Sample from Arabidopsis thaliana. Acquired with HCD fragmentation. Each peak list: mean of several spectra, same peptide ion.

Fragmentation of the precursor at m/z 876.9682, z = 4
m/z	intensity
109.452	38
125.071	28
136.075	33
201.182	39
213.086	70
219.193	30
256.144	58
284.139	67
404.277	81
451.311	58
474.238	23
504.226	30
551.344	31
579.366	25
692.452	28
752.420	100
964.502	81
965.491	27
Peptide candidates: {"[iTRAQ8plex]-VFSNPDVAAEVPWYGIEQEYTLLQK[iTRAQ8plex]": "90%"}
From protein: Glutamine synthetase cytosolic isozyme 1-1 (GLN1-1, Q56WN1)
Species: Arabidopsis thaliana
Ion assignments: b4 = 752.420; b6 = 964.502; b1 = 404.277; internal PD = 213.086; internal PW = 284.139; y1 = 451.311; internal PW-28 = 256.144; immonium Y = 136.075; b2 = 551.344; internal PWYG = 504.226; y3 = 692.452; b6 isotope = 965.491; y2 = 579.366